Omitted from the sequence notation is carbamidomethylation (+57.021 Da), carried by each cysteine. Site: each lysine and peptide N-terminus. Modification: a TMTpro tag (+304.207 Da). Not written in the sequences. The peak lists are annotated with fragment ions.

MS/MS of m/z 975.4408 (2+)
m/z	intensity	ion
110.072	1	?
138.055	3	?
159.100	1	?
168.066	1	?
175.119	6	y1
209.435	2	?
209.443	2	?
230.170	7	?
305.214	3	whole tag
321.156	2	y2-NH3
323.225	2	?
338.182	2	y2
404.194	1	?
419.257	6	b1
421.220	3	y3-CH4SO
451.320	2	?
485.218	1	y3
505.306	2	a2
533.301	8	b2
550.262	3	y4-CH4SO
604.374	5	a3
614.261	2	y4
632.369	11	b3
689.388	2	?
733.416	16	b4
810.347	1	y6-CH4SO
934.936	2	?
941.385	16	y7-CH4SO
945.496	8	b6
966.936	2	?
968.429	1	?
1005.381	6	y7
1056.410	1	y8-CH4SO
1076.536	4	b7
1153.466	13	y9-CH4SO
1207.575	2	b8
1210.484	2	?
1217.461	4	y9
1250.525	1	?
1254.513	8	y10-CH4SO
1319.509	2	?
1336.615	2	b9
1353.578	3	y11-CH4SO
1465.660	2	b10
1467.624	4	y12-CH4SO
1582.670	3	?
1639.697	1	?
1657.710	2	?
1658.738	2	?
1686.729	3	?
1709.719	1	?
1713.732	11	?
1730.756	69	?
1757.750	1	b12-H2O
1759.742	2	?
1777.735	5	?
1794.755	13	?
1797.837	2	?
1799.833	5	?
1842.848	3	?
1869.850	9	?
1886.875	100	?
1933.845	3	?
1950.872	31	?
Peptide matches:
* NNVTPDMMEEM(+15.99)YR, probability 99%
PTMs: oxidation on M11 | Molecular formula: C74[13C]7H129N19[15N]2O28S3 | Theoretical neutral mass: 1948.8654 Da | Error: +0.9 ppm | Intensity explained: 33% | Bond coverage: 11 of 12 | Stretches of unproven order: P5-D6

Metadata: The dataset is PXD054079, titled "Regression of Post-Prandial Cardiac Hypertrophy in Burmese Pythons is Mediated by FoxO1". Species: Python bivittatus. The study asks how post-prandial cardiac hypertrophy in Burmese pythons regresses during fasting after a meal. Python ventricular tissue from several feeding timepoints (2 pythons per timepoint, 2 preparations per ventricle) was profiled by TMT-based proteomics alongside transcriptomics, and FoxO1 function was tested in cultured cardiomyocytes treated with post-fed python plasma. Proteins were digested with trypsin. Instrument used: Q Exactive HF-X. Fragment peaks have been charge-reduced to 1+ wherever their charge could be determined.